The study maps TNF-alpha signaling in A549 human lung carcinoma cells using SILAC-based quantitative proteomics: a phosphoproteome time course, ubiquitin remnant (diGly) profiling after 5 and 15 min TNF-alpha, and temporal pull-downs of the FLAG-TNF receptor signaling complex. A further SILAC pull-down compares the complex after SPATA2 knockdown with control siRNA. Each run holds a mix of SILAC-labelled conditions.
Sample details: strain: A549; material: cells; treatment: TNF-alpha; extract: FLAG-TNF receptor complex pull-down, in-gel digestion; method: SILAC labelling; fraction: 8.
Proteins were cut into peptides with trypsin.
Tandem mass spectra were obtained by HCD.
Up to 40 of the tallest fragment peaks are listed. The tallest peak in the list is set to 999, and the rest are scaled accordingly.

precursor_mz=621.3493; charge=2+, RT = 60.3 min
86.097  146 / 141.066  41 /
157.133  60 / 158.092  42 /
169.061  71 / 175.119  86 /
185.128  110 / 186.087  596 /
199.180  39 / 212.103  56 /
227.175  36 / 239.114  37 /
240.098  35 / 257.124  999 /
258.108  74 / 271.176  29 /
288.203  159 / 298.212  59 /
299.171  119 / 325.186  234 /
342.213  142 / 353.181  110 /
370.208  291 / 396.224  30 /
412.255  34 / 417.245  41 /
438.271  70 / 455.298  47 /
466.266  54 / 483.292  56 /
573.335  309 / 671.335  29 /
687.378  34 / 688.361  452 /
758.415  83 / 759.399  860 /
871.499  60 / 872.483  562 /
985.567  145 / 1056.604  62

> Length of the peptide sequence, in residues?
Residue count: 12.

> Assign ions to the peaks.
| m/z | ion |
|---|---|
| 175.119 | y1 +R |
| 288.203 | y2 +L |
| 417.245 | y3 +E |
| 573.335 | y5 +GV |
| 688.361 | y6 +N(+0.98) |
| 759.399 | y7 +A |
| 872.483 | y8 +L |
| 985.567 | y9 +L |
| 1056.604 | y10 +A |
| 186.087 | b2 +AN |
| 257.124 | b3 +A |
| 370.208 | b4 +L |
| 483.292 | b5 +L |
| 271.176 | y2-17 |
| 671.335 | y6-17 |
| 169.061 | b2-17 |
| 239.114 | b3-18 |
| 240.098 | b3-17 |
| 353.181 | b4-17 |
| 466.266 | b5-17 |
| 158.092 | a2 |
| 342.213 | a4 |
| 455.298 | a5 |
| 157.133 | internal-AL-28 |
| 185.128 | internal-AL |
| 199.180 | internal-LL-28 |
| 227.175 | internal-LL |
| 298.212 | internal-ALL |
| 299.171 | internal-NAL |
| 412.255 | internal-NALL |
| 86.097 | immonium L/I |

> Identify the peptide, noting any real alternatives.
1) ANALLAN(+0.98)GVELR	99%